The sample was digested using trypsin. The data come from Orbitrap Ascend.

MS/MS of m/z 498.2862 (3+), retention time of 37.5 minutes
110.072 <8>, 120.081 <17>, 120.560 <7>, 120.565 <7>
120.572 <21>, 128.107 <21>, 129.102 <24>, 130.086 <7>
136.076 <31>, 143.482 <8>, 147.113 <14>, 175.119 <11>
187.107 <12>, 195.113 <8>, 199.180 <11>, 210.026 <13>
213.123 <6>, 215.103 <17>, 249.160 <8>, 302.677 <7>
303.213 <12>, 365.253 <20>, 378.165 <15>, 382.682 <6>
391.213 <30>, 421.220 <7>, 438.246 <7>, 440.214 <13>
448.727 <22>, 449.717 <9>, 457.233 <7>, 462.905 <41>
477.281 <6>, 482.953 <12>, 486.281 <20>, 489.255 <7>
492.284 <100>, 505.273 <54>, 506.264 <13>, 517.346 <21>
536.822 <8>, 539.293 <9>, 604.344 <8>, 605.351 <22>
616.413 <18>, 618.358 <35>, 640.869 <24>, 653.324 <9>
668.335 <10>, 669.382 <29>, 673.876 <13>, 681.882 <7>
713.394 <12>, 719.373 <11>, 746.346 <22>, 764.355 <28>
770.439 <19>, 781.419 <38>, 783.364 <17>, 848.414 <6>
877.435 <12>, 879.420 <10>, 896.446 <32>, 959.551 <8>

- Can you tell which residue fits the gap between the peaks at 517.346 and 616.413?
  For a gap of 99.067, the match is valine (V), with residue mass 99.068.

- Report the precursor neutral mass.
  (m/z − 1.00728) × 3 = 1491.837 Da.

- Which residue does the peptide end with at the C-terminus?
  Lysine, i.e. K.

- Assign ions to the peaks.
  y1 147.113
y4 517.346
y5 616.413
y6²⁺ 365.253
y8 959.551
y9²⁺ 536.822
y10²⁺ 605.351
y11²⁺ 640.869
y12²⁺ 669.382
b2 213.123
b4 421.220
b7 764.355
b7²⁺ 382.682
b8 877.435
b12²⁺ 673.876
y1-H2O 129.102
y1-NH3 130.086
b2-H2O 195.113
b7-H2O 746.346
a1 128.107
prec-H2O³⁺ 492.284
internal IDDI 457.233
H immonium 110.072

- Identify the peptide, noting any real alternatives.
  * (+42.01)-IGAHIDDIVNKKK | 0.85

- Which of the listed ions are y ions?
  y1, y4, y5, y6, y8, y9, y10, y11 and y12.